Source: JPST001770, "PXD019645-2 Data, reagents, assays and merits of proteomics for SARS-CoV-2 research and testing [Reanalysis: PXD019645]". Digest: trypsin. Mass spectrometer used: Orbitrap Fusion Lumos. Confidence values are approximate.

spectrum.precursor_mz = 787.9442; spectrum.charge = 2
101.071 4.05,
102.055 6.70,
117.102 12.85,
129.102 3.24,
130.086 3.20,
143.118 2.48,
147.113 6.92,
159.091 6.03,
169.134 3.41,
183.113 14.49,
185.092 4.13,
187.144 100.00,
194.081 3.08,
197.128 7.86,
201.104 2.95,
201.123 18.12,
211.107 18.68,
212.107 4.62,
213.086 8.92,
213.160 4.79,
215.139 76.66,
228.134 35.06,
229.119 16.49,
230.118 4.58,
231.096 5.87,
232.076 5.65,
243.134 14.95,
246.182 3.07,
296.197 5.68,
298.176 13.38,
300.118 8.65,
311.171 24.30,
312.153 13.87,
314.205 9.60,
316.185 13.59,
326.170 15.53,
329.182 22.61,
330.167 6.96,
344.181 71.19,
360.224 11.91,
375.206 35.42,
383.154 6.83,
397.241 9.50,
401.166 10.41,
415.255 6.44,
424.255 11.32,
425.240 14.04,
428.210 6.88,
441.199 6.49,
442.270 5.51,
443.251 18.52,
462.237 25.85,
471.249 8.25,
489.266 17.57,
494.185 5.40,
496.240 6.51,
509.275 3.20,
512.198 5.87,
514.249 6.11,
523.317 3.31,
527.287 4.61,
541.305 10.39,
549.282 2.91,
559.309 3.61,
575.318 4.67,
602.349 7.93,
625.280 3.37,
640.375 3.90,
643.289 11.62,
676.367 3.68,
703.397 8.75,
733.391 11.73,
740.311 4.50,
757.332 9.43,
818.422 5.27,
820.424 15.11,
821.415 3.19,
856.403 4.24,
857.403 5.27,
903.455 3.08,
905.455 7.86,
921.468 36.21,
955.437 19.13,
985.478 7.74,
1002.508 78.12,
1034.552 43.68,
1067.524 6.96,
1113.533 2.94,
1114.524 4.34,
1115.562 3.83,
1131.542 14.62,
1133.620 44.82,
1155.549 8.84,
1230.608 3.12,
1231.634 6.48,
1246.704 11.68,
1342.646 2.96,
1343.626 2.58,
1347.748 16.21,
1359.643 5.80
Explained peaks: y11 at 1133.620 | y10 at 1034.552 | y9 at 921.468 | y3 at 375.206 | b2 at 228.134 | y4 at 462.237 | b3-H2O at 311.171 | b3 at 329.182 | b2-NH3 at 211.107 | y13 at 1347.748 | y8 at 820.424 | b4-NH3 at 425.240 | b3-NH3 at 312.153 | int. LSP at 298.176 | y7 at 733.391 | y12 at 1246.704 | b4-H2O at 424.255 | int. TIV at 314.205 | y1 at 147.113 | int. TIV-H2O at 296.197 | b4 at 442.270 | y5 at 575.318 | imm(Q) at 101.071 | y6 at 676.367 | b5-H2O at 523.317 | y1-H2O at 129.102 | y1-NH3 at 130.086 | y9-H2O at 903.455
Candidate: VQTIVLTSGTLSPMK [99%]
Mods: none | Calculated mass: 1573.8749 Da | Precursor mass error: -0.7 ppm | Bonds covered: 12 of 14 | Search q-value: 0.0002 | Observed mass: 1573.874 Da | Stretches of unproven order: V1-Q2, P13-M14